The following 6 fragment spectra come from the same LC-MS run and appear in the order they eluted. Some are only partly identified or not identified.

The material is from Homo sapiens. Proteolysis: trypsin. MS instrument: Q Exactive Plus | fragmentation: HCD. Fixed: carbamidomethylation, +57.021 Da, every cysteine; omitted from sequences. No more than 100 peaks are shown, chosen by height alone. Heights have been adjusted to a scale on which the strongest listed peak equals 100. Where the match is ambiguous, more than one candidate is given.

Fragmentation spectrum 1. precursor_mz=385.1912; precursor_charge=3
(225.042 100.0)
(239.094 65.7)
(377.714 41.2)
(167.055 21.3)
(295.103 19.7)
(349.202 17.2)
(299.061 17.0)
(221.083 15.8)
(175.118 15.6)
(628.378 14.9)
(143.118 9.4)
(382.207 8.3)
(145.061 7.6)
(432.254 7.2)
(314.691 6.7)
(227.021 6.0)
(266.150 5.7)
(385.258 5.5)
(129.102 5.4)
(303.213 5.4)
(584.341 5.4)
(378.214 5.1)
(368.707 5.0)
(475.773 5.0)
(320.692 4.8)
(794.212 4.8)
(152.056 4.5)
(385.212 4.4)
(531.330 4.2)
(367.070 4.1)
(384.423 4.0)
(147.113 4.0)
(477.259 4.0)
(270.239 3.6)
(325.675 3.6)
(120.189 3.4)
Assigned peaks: 175.118 y1 +R | 303.213 y2 +K | 432.254 y3 +E | 628.378 y5 +PV | 314.691 y5^2+ | 145.061 b2 +SG | 349.202 y6-H3PO4^2+
Best candidate: SGITS(+79.97)PVEKR [98%]
Order taken from the database: S1-G2, I3-S5, P6-V7

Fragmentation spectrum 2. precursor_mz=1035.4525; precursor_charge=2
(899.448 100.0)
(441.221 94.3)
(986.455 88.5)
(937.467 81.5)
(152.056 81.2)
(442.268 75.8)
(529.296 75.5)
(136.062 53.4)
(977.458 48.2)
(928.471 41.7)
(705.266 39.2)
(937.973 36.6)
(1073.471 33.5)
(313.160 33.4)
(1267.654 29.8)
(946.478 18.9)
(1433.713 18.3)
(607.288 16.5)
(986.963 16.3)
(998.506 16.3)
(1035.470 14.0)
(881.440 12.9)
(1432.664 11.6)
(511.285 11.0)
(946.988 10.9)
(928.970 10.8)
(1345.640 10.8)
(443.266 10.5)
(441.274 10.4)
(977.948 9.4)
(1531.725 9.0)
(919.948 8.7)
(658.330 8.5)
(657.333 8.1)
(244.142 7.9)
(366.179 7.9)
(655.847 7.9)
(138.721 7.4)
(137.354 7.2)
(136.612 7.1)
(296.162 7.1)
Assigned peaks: 442.268 y4 | 529.296 y5 +S | 899.448 y9 | 998.506 y10 +V | 1267.654 y13 +PTA | 1531.725 y15 +PS(+79.97) | 244.142 b2 +RS | 511.285 y5-H2O | 881.440 y9-H2O | 1433.713 y15-H3PO4 | 313.160 b3-H3PO4 | 441.221 b4-H3PO4 | 705.266 b6-H3PO4 | 1073.471 b10-H3PO4 | 986.455 prec-H3PO4^2+ | 296.162 internal PPT | 986.963 prec-H3PO4^2+ isotope
Best candidate: RSS(+79.97)QPS(+79.97)PTAVPASDSPPTK [70%]; else RS(+79.97)SQPS(+79.97)PTAVPASDSPPTK [15%]

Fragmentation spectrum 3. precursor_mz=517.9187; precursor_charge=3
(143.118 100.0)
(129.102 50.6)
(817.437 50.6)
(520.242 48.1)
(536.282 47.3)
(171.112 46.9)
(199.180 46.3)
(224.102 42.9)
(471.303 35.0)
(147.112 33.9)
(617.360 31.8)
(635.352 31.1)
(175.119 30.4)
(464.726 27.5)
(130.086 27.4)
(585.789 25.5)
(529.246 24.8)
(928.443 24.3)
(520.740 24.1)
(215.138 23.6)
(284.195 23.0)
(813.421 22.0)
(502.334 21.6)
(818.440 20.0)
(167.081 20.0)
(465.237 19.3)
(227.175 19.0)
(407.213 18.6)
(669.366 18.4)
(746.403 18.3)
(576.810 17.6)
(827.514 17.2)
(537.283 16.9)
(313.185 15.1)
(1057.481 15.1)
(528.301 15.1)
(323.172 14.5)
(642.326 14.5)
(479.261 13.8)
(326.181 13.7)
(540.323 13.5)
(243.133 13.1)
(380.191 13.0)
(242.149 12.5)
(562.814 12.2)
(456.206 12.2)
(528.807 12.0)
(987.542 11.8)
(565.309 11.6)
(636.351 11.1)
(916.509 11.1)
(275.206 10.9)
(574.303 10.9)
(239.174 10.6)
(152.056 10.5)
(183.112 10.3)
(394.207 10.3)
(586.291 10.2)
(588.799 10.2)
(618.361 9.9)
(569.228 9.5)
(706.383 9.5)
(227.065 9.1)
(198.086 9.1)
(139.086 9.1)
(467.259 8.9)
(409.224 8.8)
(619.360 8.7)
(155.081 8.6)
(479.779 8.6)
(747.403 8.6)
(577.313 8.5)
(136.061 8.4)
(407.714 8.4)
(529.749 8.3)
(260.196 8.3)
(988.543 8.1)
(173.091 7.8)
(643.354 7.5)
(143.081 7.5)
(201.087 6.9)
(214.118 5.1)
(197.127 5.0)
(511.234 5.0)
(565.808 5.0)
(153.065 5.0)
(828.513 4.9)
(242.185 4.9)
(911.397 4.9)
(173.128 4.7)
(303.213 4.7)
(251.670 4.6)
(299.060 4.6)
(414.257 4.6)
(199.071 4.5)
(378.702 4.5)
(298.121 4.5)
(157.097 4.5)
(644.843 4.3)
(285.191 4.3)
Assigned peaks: 175.119 y1 +R | 303.213 y2 +K | 471.303 y4 +PA | 911.397 y8 | 456.206 y8^2+ | 171.112 b2 +GI | 284.195 b3 +L | 540.323 y5-H3PO4 | 669.366 y6-H3PO4 | 378.702 y7-H3PO4^2+ | 813.421 y8-H3PO4 | 407.213 y8-H3PO4^2+ | 928.443 y9-H3PO4 | 464.726 y9-H3PO4^2+ | 1057.481 y10-H3PO4 | 529.246 y10-H3PO4^2+ | 569.228 y10-H2O^2+ | 585.789 y11-H3PO4^2+ | 642.326 y12-H3PO4^2+ | 143.118 a2 | 407.714 y8-H3PO4^2+ isotope | 529.749 y10-H3PO4^2+ isotope | 586.291 y11-H3PO4^2+ isotope
Best candidate: GILLEDGSES(+79.97)PAKR [98%]
Order taken from the database: G1-I2, L4-D6, G7-S10, P11-A12

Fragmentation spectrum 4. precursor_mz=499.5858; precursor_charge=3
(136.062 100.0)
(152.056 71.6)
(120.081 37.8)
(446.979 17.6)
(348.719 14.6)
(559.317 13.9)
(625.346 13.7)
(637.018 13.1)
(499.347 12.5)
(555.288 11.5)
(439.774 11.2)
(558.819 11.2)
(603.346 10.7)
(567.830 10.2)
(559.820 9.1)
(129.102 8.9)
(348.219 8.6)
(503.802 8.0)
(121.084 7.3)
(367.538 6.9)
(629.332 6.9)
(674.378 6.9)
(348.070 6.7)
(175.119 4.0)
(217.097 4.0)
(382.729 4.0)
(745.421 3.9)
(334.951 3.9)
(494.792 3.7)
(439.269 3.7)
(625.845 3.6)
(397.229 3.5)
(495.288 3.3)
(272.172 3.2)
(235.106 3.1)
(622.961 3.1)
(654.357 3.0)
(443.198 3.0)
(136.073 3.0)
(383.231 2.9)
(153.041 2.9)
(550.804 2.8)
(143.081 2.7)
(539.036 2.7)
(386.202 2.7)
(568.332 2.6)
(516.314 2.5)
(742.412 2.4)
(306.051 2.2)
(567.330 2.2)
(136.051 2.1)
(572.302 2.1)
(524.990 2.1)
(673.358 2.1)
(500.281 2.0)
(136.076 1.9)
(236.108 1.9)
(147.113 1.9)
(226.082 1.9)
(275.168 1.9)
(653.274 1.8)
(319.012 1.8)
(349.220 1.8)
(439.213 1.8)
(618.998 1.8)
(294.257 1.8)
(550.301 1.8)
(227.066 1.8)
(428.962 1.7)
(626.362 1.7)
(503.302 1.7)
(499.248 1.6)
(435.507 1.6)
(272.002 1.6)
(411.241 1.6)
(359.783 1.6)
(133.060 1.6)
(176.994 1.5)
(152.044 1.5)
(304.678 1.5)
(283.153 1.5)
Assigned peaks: 147.113 y1 +K | 275.168 y2 +Q | 516.314 y4 +LQ | 603.346 y5 +S | 674.378 y6 +A | 745.421 y7 +A | 653.274 b5 | 129.102 y1-H2O | 386.202 y3-NH3 | 572.302 y11-H3PO4^2+ | 120.081 b2-NH3^2+ | 555.288 b5-H3PO4 | 654.357 b6-H3PO4
Best candidate: RVTS(+79.97)EVAASLQQK [65%]; else RVT(+79.97)SEVAASLQQK [35%]

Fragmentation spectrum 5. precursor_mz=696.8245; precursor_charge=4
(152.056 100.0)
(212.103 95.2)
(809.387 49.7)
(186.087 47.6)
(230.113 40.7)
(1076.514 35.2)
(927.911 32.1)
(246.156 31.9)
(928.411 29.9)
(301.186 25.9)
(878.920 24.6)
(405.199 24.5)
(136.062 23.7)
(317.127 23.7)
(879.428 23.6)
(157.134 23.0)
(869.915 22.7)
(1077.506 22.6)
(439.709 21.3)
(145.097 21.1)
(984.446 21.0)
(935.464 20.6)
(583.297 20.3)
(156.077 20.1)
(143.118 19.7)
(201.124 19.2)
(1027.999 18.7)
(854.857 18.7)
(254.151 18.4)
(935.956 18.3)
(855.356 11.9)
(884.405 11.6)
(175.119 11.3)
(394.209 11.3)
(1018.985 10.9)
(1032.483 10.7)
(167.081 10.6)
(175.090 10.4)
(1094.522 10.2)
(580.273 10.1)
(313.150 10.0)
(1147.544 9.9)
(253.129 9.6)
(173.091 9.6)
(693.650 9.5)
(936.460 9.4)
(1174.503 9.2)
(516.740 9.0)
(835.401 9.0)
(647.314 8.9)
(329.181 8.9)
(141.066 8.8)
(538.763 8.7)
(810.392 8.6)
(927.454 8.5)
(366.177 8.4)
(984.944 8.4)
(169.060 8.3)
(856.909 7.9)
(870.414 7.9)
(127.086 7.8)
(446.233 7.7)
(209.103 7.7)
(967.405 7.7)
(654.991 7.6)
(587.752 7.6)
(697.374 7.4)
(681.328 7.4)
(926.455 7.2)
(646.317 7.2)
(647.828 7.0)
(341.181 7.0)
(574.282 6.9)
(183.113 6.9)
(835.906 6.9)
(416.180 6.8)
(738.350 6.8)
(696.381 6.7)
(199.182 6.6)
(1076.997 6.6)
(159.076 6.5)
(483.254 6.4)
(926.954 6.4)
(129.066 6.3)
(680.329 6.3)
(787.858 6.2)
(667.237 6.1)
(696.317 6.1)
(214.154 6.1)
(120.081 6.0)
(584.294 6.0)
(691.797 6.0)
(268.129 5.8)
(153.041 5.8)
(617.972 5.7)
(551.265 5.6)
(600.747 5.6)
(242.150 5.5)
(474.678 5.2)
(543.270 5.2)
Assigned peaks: 175.119 y1 +R | 246.156 y2 +A | 446.233 y4 +AE | 583.297 y5 +H | 809.387 y7 +PE | 405.199 y7^2+ | 1174.503 y10 +PTS(+79.97) | 587.752 y10^2+ | 691.797 y12^2+ +HA | 884.405 y16^2+ | 927.911 y17^2+ +S | 984.446 y18^2+ +L | 1076.997 y20^2+ +GQ | 159.076 b2 +AS | 230.113 b3 +A | 329.181 b4 +V | 439.709 y8-H3PO4^2+ | 1076.514 y10-H3PO4 | 538.763 y10-H3PO4^2+ | 1147.544 y11-H3PO4 | 574.282 y11-H3PO4^2+ | 835.401 y16-H3PO4^2+ | 878.920 y17-H3PO4^2+ | 935.464 y18-H3PO4^2+ | 1027.999 y20-H3PO4^2+ | 141.066 b2-H2O | 212.103 b3-H2O | 483.254 b6-H2O | 301.186 a4 | 145.097 internal TA-CO | 173.091 internal TA | 183.113 internal VT-H2O | 186.087 internal GQ | 201.124 internal VT | 209.103 internal HA | 214.154 internal QL-CO | 242.150 internal QL | 317.127 internal MGQ | 810.392 y7 isotope | 835.906 y16-H3PO4^2+ isotope | 879.428 y17-H3PO4^2+ isotope | 928.411 y17^2+ isotope | 984.944 y18^2+ isotope
Best candidate: ASAVTAMGQLSSQGLHAPTS(+79.97)PEHAEAR [98%]
Order taken from the database: A1-S2, T5-M7, G8-Q9, S12-L15, H16-A17, P18-S20, P21-E22, A24-E25

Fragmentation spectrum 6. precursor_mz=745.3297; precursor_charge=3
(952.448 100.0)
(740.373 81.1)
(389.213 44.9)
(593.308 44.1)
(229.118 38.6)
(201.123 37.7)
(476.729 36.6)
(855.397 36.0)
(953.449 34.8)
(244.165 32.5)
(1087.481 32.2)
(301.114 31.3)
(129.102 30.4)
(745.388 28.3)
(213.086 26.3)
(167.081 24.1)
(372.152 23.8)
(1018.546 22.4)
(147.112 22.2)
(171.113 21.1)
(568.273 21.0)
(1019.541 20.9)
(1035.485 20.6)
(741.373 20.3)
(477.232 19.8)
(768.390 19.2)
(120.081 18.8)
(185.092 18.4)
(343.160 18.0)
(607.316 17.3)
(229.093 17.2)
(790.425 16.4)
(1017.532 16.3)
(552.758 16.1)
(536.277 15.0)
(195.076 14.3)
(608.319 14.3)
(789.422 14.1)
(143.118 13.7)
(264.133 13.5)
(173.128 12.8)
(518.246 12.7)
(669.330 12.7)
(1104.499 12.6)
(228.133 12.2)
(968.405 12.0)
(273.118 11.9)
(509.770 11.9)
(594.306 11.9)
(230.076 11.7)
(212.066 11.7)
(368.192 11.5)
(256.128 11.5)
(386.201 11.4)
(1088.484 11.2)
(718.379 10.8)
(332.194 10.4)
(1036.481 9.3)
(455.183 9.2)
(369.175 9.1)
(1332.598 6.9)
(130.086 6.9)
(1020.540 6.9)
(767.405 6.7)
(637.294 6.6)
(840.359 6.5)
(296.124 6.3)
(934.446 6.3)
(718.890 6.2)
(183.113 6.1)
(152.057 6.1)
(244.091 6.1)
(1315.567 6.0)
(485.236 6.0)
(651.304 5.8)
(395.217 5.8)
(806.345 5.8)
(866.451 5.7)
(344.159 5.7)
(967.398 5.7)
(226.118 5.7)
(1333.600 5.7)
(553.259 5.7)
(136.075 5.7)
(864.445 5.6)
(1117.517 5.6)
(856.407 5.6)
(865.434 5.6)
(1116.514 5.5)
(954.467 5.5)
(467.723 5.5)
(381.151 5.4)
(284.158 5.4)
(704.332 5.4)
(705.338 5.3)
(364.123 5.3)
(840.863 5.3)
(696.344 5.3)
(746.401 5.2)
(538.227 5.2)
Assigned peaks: 147.112 y1 +K | 332.194 y3 +GQ | 389.213 y4 +G | 536.277 y5 +F | 593.308 y6 +G | 740.373 y7 +F | 855.397 y8 +D | 952.448 y9 +P | 476.729 y9^2+ | 171.113 b2 +IG | 228.133 b3 +G | 343.160 b4 +D | 485.236 b6 +AA | 129.102 y1-H2O | 130.086 y1-NH3 | 934.446 y9-H2O | 467.723 y9-H2O^2+ | 1035.485 y10-H3PO4 | 518.246 y10-H3PO4^2+ | 568.273 b7-H2O | 768.390 b9-H2O | 143.118 a2 | 173.128 internal TV-CO | 183.113 internal TV-H2O | 185.092 internal PD-CO | 201.123 internal TV | 213.086 internal PD | 229.093 internal NN | 230.076 internal GGD | 244.091 internal GDA | 301.114 internal GGDA | 120.081 imm. F | 477.232 y9^2+ isotope | 594.306 y6 isotope | 741.373 y7 isotope | 856.407 y8 isotope | 953.449 y9 isotope | 1036.481 y10-H3PO4 isotope
Best candidate: IGGDAATTVNNST(+79.97)PDFGFGGQK [80%]; else IGGDAATTVNNS(+79.97)TPDFGFGGQK [10%]